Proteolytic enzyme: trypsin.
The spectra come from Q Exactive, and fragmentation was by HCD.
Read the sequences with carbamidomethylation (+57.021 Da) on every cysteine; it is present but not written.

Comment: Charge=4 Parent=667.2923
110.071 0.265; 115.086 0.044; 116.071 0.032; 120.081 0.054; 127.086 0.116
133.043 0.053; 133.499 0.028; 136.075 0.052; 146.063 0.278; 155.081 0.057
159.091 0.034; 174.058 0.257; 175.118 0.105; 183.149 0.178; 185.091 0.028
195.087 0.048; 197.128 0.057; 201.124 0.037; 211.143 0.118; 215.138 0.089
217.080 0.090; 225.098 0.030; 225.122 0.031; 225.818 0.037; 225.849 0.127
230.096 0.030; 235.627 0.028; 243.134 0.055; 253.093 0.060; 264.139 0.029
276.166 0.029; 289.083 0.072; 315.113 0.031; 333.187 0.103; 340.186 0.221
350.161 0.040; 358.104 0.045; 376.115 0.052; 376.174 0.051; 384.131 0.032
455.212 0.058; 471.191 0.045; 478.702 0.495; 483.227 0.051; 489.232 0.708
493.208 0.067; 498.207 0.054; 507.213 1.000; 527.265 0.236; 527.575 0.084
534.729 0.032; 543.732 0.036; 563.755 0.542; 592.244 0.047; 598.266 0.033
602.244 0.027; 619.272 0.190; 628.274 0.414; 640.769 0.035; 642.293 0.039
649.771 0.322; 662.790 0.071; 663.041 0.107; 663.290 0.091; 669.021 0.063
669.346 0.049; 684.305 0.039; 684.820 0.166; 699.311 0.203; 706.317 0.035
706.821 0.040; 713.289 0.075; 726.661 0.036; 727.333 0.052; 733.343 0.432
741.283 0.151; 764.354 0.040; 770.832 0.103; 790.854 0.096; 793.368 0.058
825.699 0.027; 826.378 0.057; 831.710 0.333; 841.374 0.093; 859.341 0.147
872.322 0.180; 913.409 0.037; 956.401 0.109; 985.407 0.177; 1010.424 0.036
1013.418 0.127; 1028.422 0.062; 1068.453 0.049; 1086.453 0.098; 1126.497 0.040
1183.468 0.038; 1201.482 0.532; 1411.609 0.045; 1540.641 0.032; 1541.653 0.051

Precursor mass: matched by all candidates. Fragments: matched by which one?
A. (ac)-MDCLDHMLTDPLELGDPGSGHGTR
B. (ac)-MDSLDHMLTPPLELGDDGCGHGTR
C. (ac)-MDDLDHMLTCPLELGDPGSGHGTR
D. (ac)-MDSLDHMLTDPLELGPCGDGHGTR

(ac)-MDSLDHMLTDPLELGPCGDGHGTR, option D. Matched fragment ions of the b and y series: 10 for A, 23 for B, 12 for C and 43 for D.

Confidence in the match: 99%
Peak annotations:
y1+: 175.118
y2+: 276.166
y3+: 333.187
y4++: 235.627
y5+: 527.265
y5++: 264.139
y6+: 642.293
y7+: 699.311
y7++: 350.161
y8+: 859.341
y9+: 956.401
y9++: 478.702
y10+: 1013.418
y10++: 507.213
y11+: 1126.497
y11++: 563.755
y11+++: 376.174
y12++: 628.274
y13++: 684.820
y14++: 733.343
y14+++: 489.232
y15++: 790.854
y15+++: 527.575
y16++: 841.374
y20+++: 726.661
y21+++: 764.354
y22+++: 793.368
y23+++: 831.710
b1+: 174.058
b2+: 289.083
b3+: 376.115
b6+: 741.283
b7+: 872.322
b8+: 985.407
b8++: 493.208
b9+: 1086.453
b9++: 543.732
b10+: 1201.482
b11++: 649.771
b12+: 1411.609
b12++: 706.317
b13+: 1540.641
b13++: 770.832
y10-H2O++: 498.207
y12-H2O++: 619.272
b3-H2O+: 358.104
b4-H2O+: 471.191
b9-H2O+: 1068.453
b9-H2O++: 534.729
b10-H2O+: 1183.468
b10-H2O++: 592.244
b11-H2O++: 640.769
a1+: 146.063
a6+: 713.289
p-H2O++++: 662.790
p-NH3++++: 663.041
int GP-CO: 127.086
int GP: 155.081
int PL-CO: 183.149
int GH: 195.087
int LT-H2O: 197.128
int SL: 201.124
int PL: 211.143
int LT: 215.138
int TD: 217.080
int DH-CO: 225.098
int LE-H2O: 225.122
int LE: 243.134
int DH: 253.093
int GPC: 315.113
int PLE: 340.186
int DHM: 384.131
int DPLE: 455.212
imm. H: 110.071
imm. C(cam): 133.043
p-NH3++++ isotope: 663.290
b12++ isotope: 706.821
b13+ isotope: 1541.653